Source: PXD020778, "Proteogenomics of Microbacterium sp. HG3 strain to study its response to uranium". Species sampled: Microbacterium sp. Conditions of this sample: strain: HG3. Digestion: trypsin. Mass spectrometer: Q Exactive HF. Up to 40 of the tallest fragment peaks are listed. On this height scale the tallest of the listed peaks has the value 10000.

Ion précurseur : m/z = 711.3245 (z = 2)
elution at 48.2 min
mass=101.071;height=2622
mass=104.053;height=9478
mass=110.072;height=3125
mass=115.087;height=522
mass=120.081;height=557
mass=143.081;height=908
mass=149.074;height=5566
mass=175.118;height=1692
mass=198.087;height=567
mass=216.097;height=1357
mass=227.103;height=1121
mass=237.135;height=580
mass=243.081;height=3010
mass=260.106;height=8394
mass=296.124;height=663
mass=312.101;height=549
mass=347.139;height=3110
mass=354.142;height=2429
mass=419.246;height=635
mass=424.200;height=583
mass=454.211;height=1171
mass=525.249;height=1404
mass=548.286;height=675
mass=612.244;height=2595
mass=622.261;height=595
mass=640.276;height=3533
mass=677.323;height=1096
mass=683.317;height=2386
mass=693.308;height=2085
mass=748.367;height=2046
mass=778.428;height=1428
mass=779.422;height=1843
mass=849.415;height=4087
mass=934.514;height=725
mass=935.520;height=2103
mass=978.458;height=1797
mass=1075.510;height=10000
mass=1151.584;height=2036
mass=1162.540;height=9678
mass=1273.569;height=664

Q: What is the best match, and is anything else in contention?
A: MQSPETAEEMLR
Estimated probability: 99%

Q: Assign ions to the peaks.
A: 175.118 [y1] | 419.246 [y3] | 548.286 [y4] | 677.323 [y5] | 748.367 [y6] | 849.415 [y7] | 978.458 [y8] | 1075.510 [y9] | 1162.540 [y10] | 260.106 [b2] | 347.139 [b3] | 1273.569 [y11-NH3] | 243.081 [b2-NH3] | 198.087 [internal-QS-H2O] | 216.097 [internal-QS] | 227.103 [internal-PE] | 101.071 [imm Q] | 104.053 [imm M]

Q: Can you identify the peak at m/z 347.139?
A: You are looking at b3 at m/z 347.139, which corresponds to the first 3 residues (MQS), charge 1+.